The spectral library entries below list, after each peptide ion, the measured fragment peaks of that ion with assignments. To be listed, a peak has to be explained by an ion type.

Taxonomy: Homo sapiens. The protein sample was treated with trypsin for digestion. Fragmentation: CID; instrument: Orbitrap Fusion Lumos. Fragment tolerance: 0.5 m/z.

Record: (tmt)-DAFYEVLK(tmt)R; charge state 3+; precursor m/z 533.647
175.09	5	y1
345.20	9	b1
372.76	100	y4^2
416.24	5	b2
518.97	2	y6^2
527.78	14	parent-18^3
563.33	20	b3
592.41	5	y7^2
627.77	29	y8^2
713.01	48	b8^2
726.41	17	b4
744.65	2	y4
855.41	57	b5
856.42	15	b5 13C
954.46	7	b6
Confidence: 99%

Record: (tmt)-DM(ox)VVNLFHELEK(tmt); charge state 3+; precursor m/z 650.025
376.23	27	y1
505.31	34	y2
506.41	13	y2 13C
592.75	35	b8-17^2 or b8-18^2
601.37	66	b8^2 or y3-17
618.42	61	y3
644.31	47	parent-18^3
665.72	37	b9^2
722.51	100	b10^2
747.49	56	y4
748.34	16	y4 13C
804.42	13	b5
884.47	24	y5
917.47	13	b6
1064.54	40	b7
1065.54	25	b7 13C
Confidence: 99%

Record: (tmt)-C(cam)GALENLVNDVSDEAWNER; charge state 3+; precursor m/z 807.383
304.09	8	y2
418.21	38	y3
494.32	42	b7^2
518.35	8	b3
604.34	70	y4
605.35	16	y4 13C
631.36	11	b4
658.42	83	b10^2
667.83	11	y11^2
675.28	47	y5
676.34	19	y5 13C
708.03	78	b11^2
751.51	17	b12^2
760.41	23	b5
786.35	8	y6-18
864.63	10	b14-18^2
873.61	51	b14^2
909.10	100	b15^2
919.41	28	y7
920.39	10	y7 13C
987.56	30	b7 or y17^2
993.18	6	b16-18^2
1002.08	70	b16^2
1006.39	70	y8
1007.43	34	y8 13C
1059.22	9	b17^2
1069.67	10	b8-17
1086.62	38	b8
1087.60	29	b8 13C
1105.48	10	y9
1123.74	28	b18^2
1200.59	7	b9
1220.47	10	y10
1317.63	6	y11-17
1334.55	15	y11
1335.58	8	y11 13C
1414.67	22	b11
1433.69	6	y12
1501.70	6	b12
Confidence: 99%

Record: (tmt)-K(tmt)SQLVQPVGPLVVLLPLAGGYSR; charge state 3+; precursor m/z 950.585
508.03	16	b5^2
539.22	4	y5
571.86	50	b6^2
620.51	9	b7^2
670.16	52	b8^2
698.40	27	b9^2
802.50	6	b3
803.78	42	b11^2
820.44	100	y8
821.47	40	y8 13C
853.37	91	b12^2
854.70	45	y17^2
902.79	92	b13^2
909.78	10	y18-18^2
919.04	9	y18^2
933.53	39	y9
934.49	20	y9 13C
958.98	26	b14^2 or y19-18^2
1014.68	20	b5
1015.85	74	b15^2
1046.60	28	y10
1047.62	20	y10 13C
1142.72	48	b6
1143.71	27	b6 13C
1145.66	36	y11
1146.65	20	y11 13C
1244.78	10	y12
1245.74	9	y12 13C
1338.83	10	b8
1395.82	8	b9
1396.92	5	b9 13C
1454.88	11	y14
1511.88	14	y15
1512.92	15	y15 13C
1707.96	10	y17
Confidence: 99%